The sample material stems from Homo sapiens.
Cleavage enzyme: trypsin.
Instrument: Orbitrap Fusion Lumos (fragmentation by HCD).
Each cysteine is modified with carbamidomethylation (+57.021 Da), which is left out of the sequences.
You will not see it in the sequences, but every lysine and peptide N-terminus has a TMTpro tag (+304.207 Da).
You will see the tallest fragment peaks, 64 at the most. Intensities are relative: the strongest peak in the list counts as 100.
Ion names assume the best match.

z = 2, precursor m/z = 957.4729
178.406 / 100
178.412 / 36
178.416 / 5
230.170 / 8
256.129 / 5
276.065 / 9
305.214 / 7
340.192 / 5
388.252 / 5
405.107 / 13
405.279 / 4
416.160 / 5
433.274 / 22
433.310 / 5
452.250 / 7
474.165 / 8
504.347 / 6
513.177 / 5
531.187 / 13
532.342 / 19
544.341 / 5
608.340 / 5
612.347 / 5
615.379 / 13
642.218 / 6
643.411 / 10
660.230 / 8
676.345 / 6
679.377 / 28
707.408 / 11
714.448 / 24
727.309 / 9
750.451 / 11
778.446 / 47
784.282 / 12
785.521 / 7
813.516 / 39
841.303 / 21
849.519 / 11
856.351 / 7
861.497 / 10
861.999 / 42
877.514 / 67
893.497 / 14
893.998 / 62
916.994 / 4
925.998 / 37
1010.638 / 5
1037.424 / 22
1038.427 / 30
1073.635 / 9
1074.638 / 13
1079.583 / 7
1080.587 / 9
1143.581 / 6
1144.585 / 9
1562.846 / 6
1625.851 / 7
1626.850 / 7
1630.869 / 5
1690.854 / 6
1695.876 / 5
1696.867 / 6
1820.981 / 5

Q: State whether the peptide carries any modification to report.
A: Yes, the following: oxidation on M3.

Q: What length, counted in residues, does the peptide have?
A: It has 14 residues.

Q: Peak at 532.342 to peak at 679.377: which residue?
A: Between the peaks lies a gap of 147.035, matching methionine (M) with oxidation, for which the residue mass is 147.035.

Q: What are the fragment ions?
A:
* 256.129 = int(GPT)
* 305.214 = tag ion
* 405.107 = int(CDE)
* 405.279 = a1
* 416.160 = int(GPTC)
* 433.274 = b1
* 452.250 = int(PVGPT)
* 474.165 = int(PTCD)
* 504.347 = a2
* 532.342 = b2
* 615.379 = b3-CH4SO
* 679.377 = b3
* 714.448 = b4-CH4SO
* 750.451 = a4
* 778.446 = b4
* 784.282 = y6
* 813.516 = b5-CH4SO
* 841.303 = y7
* 849.519 = a5
* 877.514 = b5
* 1037.424 = y9
* 1073.635 = b7

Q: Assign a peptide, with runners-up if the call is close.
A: QVM[Oxidation]VVPVGPTCDEY
Assignment confidence: 99%
Lower-ranked matches: none